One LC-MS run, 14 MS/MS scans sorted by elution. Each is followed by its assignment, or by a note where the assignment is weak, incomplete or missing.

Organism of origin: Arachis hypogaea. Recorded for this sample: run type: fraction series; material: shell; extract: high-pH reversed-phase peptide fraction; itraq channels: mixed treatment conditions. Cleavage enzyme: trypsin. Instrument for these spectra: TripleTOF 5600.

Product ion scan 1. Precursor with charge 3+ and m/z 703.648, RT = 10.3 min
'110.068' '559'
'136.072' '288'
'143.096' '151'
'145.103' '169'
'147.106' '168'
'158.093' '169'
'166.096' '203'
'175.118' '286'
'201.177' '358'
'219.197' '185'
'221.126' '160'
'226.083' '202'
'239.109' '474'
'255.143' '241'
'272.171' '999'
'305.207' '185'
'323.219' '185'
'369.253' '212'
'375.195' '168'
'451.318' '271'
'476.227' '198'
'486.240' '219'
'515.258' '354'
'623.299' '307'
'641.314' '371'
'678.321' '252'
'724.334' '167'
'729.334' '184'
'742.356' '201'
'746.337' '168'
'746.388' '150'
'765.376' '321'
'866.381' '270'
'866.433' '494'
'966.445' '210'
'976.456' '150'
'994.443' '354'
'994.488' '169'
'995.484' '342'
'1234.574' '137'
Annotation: y1 (175.12); y2 (272.17); y4 (515.26); y5 (678.32); y8 (994.44); b2 (239.11); b6 (641.31); b7 (742.36); y1-NH3 (158.09); y2-NH3 (255.14); y8-H2O (976.46); b5-H2O (476.23); b6-H2O (623.30); b7-H2O (724.33); b9-H2O (966.45); immonium H (110.07)
Best hit: HTPGTFTNQMQTSYNEPR
Certainty: highly likely
Mods: none
Formula: C89H133N27O31S
Calculated mass: 2107.9382 Da
Matched intensity: 50%
Bonds covered: 8 of 17

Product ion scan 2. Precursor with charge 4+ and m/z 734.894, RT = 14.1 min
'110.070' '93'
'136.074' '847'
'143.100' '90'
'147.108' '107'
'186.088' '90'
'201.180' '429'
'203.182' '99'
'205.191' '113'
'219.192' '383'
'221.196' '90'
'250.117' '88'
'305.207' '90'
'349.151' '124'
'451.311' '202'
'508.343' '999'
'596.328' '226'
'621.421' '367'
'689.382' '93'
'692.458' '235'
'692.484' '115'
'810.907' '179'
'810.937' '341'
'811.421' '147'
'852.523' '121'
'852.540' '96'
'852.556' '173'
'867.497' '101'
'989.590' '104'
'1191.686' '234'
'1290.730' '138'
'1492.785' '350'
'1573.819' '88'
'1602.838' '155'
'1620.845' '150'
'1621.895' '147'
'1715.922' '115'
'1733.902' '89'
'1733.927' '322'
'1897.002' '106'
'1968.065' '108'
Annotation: y1 (451.31); y2 (508.34); y3 (621.42); y4 (692.46); b2 (852.54); b3 (989.59); b5++ (596.33); b6 (1290.73); b7++ (689.38); b8 (1492.79); b9 (1620.85); b9++ (810.94); b10 (1733.93); b11 (1897.00); b12 (1968.07); b9-H2O (1602.84); b10-H2O (1715.92); int AN (186.09); int YAN (349.15); immonium H (110.07); immonium Y (136.07)
Best hit: [iTRAQ8plex]-K[iTRAQ8plex]DHSDVSN[Deamidated]QLYANYAIGK[iTRAQ8plex]
Certainty: highly likely
Close rivals: [iTRAQ8plex]-K[iTRAQ8plex]DHSDVSNQ[Deamidated]LYANYAIGK[iTRAQ8plex] [less likely]
Mods: an iTRAQ 8-plex tag on the N-terminus, an iTRAQ 8-plex tag on K1, deamidation on N8 and an iTRAQ 8-plex tag on K18
Formula: C109[13C]21H206N33[15N]3O40
Calculated mass: 2935.5808 Da
Matched intensity: 65%
Bonds covered: 14 of 17

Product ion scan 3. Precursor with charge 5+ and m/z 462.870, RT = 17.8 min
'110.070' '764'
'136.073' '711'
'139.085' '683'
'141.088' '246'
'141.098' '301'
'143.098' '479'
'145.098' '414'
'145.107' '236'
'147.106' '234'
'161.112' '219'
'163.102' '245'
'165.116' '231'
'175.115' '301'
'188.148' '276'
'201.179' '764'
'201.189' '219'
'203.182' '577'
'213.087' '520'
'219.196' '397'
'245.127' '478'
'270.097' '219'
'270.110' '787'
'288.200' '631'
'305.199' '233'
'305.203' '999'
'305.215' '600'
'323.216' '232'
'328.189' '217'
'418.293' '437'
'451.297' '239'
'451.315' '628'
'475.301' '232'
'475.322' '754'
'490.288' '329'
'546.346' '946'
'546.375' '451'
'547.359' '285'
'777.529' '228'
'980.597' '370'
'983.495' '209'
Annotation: y1 (175.12); y4 (777.53); y6++ (490.29); b1 (418.29); b2 (475.32); b3 (546.35)
Best hit: [iTRAQ8plex]-IGAVPNGLSTDSDVAK[iTRAQ8plex]R via the M+2 peak
Certainty: less likely
Close rivals: [iTRAQ8plex]-IGAVPN[Deamidated]GLSTDSDVAK[iTRAQ8plex]R via the M+1 peak [less likely]

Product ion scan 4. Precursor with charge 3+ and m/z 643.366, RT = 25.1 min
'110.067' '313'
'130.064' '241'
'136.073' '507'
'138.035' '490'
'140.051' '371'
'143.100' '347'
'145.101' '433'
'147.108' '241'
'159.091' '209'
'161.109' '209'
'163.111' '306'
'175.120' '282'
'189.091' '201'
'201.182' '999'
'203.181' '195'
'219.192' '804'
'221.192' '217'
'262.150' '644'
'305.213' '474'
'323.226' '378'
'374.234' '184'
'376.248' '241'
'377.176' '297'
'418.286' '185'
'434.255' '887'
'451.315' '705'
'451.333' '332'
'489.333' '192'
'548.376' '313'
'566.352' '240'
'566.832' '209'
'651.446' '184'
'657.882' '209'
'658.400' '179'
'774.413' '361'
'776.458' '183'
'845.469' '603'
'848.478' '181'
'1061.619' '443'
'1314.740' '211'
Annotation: y1 (451.32); y2 (566.35); b1 (434.26); b6 (845.47); immonium Y (136.07); cleaved tag (305.21)
Best hit: [iTRAQ8plex]-EPTAAAIAYGLDK[iTRAQ8plex]
Certainty: about even

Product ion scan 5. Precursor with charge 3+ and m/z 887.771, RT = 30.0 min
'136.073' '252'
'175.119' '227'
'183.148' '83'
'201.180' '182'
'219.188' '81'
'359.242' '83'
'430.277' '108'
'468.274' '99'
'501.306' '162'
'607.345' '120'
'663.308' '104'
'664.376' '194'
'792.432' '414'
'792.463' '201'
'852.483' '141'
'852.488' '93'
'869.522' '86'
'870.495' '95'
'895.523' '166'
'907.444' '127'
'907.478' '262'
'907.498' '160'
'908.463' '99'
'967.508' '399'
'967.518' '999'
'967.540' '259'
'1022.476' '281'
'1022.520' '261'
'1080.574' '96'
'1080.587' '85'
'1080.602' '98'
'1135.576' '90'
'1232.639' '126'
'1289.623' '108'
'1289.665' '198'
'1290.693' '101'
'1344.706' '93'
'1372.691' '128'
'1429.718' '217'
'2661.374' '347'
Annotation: y1 (175.12); y3 (359.24); y4 (430.28); y5 (501.31); y6 (664.38); y7 (792.43); y8 (907.48); y9 (1022.48); y10 (1135.58); y11 (1232.64); y12 (1289.67); b1 (468.27); b4 (852.49); b5 (967.52); b6 (1080.60); b8 (1372.69); b9 (1429.72); b2-NH3 (607.35); a8 (1344.71); immonium Y (136.07)
Best hit: [iTRAQ8plex]-YRVEN[Deamidated]LYEGPLDDQYAAAIR
Certainty: almost certain
Mods: an iTRAQ 8-plex tag on the N-terminus and deamidation on N5
Formula: C112[13C]7H181N30[15N]O38
Calculated mass: 2660.3389 Da
Matched intensity: 57%
Bonds covered: 15 of 19

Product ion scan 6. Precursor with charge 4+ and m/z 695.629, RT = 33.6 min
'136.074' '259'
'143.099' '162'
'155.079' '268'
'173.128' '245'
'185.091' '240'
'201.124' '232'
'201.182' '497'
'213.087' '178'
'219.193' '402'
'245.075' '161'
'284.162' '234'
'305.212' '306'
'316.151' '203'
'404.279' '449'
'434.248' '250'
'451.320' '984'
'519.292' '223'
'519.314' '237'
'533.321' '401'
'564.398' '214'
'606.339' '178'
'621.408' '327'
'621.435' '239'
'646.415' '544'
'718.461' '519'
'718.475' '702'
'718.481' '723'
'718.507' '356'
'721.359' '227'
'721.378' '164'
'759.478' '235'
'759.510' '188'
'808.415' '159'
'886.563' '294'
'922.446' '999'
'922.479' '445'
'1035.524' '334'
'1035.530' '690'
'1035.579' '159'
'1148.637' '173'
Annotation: y1 (451.32); y2 (564.40); y3 (621.44); y4 (718.48); y6 (886.56); b1 (404.28); b2 (519.31); b3 (606.34); b4 (721.36); b5 (808.42); b6 (922.45); b7 (1035.52); int TVD (316.15); cleaved tag (305.21)
Best hit: [iTRAQ8plex]-VDSN[Deamidated]SNLLTTVTVDEPAPGLK[iTRAQ8plex]
Certainty: more likely than not
Close rivals: [iTRAQ8plex]-VDSNSN[Deamidated]LLTTVTVDEPAPGLK[iTRAQ8plex] [less likely]

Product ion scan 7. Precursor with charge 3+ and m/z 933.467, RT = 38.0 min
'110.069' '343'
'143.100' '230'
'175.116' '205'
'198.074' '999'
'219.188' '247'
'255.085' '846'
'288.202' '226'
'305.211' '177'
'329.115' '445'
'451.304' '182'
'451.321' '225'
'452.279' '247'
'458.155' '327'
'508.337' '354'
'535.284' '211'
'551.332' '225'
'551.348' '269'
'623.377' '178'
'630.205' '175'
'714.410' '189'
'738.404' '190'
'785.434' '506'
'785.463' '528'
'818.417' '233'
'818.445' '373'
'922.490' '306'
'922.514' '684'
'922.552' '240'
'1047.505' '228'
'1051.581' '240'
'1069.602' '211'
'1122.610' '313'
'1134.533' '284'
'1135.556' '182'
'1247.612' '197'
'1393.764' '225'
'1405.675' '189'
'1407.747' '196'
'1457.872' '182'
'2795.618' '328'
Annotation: y1 (175.12); y2 (288.20); y7 (818.45); y9 (1047.51); y10 (1134.53); y11 (1247.61); y13 (1405.68); b1 (452.28); b2 (551.35); b3 (714.41); b4 (785.46); b5 (922.51); b6++ (535.28); b9 (1393.76); b6-H2O (1051.58); immonium H (110.07); cleaved tag (305.21)
Best hit: [iTRAQ8plex]-FVYAHFPINASISNN[Deamidated]NSSIEIR
Certainty: highly likely
Mods: an iTRAQ 8-plex tag on the N-terminus and deamidation on N15
Formula: C119[13C]7H192N33[15N]O38
Calculated mass: 2797.4342 Da
Matched intensity: 40%
Bonds covered: 13 of 21

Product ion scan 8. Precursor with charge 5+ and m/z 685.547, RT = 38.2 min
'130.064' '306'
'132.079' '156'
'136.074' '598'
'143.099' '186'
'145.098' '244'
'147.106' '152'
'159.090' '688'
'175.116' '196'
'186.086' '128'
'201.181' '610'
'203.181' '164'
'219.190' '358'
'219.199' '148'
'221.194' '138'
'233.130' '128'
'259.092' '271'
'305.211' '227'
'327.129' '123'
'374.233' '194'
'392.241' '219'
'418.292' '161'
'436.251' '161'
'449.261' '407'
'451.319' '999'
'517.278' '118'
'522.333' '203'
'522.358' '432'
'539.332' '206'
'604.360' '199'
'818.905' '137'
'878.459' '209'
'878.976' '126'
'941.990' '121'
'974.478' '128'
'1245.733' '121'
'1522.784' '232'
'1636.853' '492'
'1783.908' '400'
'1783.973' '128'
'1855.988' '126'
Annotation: y1 (451.32); y2 (522.36); b1 (392.24); b2 (449.26); b11 (1522.78); b12 (1636.85); b13 (1783.91); b14++ (941.99); int GQ (186.09); int PDN (327.13); immonium Y (136.07); immonium W (159.09); cleaved tag (305.21)
Best hit: [iTRAQ8plex]-SGPYGQIFRPDNFVFGQSGAGNNWAK[iTRAQ8plex] via the M+1 peak
Certainty: about even
Close rivals: [iTRAQ8plex]-SGPYGQIFRPDNFVFGQSGAGN[Deamidated]NWAK[iTRAQ8plex] [less likely]; [iTRAQ8plex]-SGPYGQIFRPDNFVFGQSGAGNN[Deamidated]WAK[iTRAQ8plex] [less likely]; [iTRAQ8plex]-SGPYGQIFRPDNFVFGQ[Deamidated]SGAGNNWAK[iTRAQ8plex] [less likely]

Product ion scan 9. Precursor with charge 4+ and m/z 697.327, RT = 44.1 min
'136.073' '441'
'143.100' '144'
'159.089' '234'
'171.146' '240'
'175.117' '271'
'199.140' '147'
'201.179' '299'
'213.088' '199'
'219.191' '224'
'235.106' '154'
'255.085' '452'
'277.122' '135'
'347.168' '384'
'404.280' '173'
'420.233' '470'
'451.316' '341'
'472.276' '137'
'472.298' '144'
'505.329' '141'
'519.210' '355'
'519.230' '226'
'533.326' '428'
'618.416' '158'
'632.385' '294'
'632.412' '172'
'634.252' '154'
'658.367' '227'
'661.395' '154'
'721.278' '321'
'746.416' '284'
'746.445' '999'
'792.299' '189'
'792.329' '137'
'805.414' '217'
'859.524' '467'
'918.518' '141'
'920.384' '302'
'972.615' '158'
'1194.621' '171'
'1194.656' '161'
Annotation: y1 (175.12); y3 (347.17); y5 (519.21); y6 (634.25); y7 (721.28); y8 (792.30); y10 (920.38); b1 (420.23); b2 (533.33); b3 (632.39); b4 (746.45); b5 (859.52); b6 (972.62); a2 (505.33); int PD (213.09); immonium Y (136.07)
Best hit: [iTRAQ8plex]-DLVNILYAEN[Deamidated]GPDFGAASDGDGDR
Certainty: about even
Close rivals: [iTRAQ8plex]-DLVNILYAENGPDFGAASDGDGDR via the M+1 peak [less likely]

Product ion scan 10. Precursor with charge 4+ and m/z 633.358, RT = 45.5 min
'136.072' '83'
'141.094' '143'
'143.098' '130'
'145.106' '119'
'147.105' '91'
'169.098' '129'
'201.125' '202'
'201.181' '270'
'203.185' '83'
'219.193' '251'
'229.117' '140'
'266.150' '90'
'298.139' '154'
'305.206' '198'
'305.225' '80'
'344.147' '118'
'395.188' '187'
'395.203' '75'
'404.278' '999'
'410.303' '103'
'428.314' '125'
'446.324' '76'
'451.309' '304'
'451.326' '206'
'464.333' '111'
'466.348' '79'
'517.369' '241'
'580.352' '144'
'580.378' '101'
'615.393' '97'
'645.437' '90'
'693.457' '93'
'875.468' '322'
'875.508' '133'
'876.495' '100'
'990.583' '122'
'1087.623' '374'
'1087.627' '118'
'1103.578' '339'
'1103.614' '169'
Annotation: y1 (451.33); y2 (580.35); y3 (693.46); y6 (990.58); y7 (1087.63); b1 (404.28); b2 (517.37); b5 (875.47); b7 (1103.58); y5-H2O (875.51); y5-NH3 (876.50); int PA (169.10); int DI-CO (201.13); int DI (229.12); int PPA (266.15); int PAE (298.14); int PPAE (395.19)
Best hit: [iTRAQ8plex]-VLQN[Deamidated]DIDLLNPPAELEK[iTRAQ8plex]
Certainty: more likely than not
Close rivals: [iTRAQ8plex]-VLQ[Deamidated]NDIDLLNPPAELEK[iTRAQ8plex] [less likely]

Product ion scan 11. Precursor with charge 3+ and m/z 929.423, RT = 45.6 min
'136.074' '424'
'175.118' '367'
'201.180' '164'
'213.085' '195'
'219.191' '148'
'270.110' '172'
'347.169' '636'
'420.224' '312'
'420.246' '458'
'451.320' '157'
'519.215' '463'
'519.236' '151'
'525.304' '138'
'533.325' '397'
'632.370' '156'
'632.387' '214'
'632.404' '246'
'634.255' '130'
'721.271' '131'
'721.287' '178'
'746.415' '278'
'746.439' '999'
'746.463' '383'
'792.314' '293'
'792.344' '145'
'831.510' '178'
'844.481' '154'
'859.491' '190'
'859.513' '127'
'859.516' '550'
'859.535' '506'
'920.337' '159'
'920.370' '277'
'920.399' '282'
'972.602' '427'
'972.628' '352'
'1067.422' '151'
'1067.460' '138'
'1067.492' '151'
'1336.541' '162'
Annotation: y1 (175.12); y3 (347.17); y5 (519.22); y6 (634.26); y7 (721.27); y8 (792.31); y10 (920.37); y11 (1067.42); y14 (1336.54); b1 (420.25); b2 (533.33); b3 (632.39); b4 (746.44); b5 (859.52); b6 (972.60); int PD (213.09); int N[Deamidated]GP (270.11); immonium Y (136.07)
Best hit: [iTRAQ8plex]-DLVNILYAEN[Deamidated]GPDFGAASDGDGN[Deamidated]R
Certainty: highly likely
Close rivals: [iTRAQ8plex]-DLVNILYAENGPDFGAASDGDGN[Deamidated]R via the M+1 peak [less likely]
Mods: an iTRAQ 8-plex tag on the N-terminus, deamidation on N10 and deamidation on N23
Formula: C112[13C]7H180N31[15N]O45
Calculated mass: 2785.2986 Da
Matched intensity: 58%
Bonds covered: 15 of 23

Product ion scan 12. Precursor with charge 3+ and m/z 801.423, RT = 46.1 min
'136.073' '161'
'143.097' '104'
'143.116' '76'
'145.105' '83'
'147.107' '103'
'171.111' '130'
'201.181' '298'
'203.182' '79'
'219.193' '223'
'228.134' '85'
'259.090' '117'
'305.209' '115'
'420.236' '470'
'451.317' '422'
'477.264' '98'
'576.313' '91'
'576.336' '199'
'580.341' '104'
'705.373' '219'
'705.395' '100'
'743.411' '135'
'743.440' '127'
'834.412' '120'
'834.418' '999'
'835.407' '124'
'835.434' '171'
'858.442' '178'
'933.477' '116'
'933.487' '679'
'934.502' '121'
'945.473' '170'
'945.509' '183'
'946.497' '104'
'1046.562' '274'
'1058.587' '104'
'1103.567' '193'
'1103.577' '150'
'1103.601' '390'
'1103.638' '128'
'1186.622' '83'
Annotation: y1 (451.32); y3 (743.41); y4 (858.44); y5 (945.47); y6 (1058.59); y8 (1186.62); b1 (420.24); b2 (477.26); b3 (576.34); b4 (705.37); b5 (834.41); b6 (933.49); b7 (1046.56); b8 (1103.58); int LG-CO (143.12); int LG (171.11); int GLG (228.13); int EE (259.09); immonium Y (136.07); cleaved tag (305.21)
Best hit: [iTRAQ8plex]-N[Deamidated]GVEEVLGLGALSDYEK[iTRAQ8plex]
Certainty: almost certain
Mods: an iTRAQ 8-plex tag on the N-terminus, deamidation on N1 and an iTRAQ 8-plex tag on K17
Formula: C92[13C]14H172N24[15N]2O36
Calculated mass: 2401.2838 Da
Matched intensity: 51%
Bonds covered: 14 of 16

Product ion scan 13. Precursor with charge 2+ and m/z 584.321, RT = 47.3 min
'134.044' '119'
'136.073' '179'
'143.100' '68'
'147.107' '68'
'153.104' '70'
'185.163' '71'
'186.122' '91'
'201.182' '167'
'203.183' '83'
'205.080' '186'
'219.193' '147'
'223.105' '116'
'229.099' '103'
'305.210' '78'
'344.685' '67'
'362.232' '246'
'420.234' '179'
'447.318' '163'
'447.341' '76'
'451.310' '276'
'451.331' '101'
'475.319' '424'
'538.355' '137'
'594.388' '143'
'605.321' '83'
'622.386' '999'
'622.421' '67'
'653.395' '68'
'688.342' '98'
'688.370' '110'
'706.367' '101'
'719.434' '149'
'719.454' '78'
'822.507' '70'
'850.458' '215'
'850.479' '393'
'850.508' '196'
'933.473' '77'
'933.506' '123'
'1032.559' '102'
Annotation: y1 (134.04); y2 (205.08); b1 (362.23); b2 (475.32); b3 (622.39); b4 (719.43); b5 (850.48); a2 (447.32); a3 (594.39); int PM (229.10); cleaved tag (305.21)
Best hit: [iTRAQ8plex]-GLFPMLAD
Certainty: almost certain
Mods: an iTRAQ 8-plex tag on the N-terminus
Formula: C47[13C]7H86N11[15N]O14S
Calculated mass: 1166.6312 Da
Matched intensity: 48%
Bonds covered: 7 of 7

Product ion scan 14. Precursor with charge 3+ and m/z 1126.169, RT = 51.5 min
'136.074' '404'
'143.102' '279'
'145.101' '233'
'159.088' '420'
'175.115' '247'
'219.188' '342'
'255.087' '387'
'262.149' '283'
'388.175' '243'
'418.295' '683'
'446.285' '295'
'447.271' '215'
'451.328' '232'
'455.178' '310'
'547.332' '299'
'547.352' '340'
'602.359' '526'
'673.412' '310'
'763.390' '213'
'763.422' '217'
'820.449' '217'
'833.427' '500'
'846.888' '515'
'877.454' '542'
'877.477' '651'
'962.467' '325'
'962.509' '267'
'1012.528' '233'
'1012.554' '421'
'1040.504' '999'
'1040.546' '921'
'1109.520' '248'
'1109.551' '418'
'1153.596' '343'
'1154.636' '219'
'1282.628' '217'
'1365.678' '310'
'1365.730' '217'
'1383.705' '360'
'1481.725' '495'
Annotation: y2 (262.15); y6 (602.36); y7 (673.41); y8 (833.43); y9 (962.47); y10 (1109.55); y15++ (846.89); b1 (418.30); b2 (547.33); b4 (763.42); b5 (820.45); b6 (877.45); b7 (1040.50); b8 (1153.60); b9 (1282.63); b10 (1383.71); b10-H2O (1365.68); a7 (1012.53); immonium Y (136.07)
Best hit: [iTRAQ8plex]-IESEGGYIETWNPN[Deamidated]NQEFEC[Carbamidomethyl]AGVALSR via the M+1 peak
Certainty: less likely
Close rivals: [iTRAQ8plex]-IESEGGYIETWN[Deamidated]PN[Deamidated]NQEFEC[Carbamidomethyl]AGVALSR [less likely]; [iTRAQ8plex]-LESEGGYIETWN[Deamidated]PN[Deamidated]NQEFEC[Carbamidomethyl]AGVALSR [less likely]; [iTRAQ8plex]-IESEGGYIETWN[Deamidated]PNN[Deamidated]QEFEC[Carbamidomethyl]AGVALSR [less likely]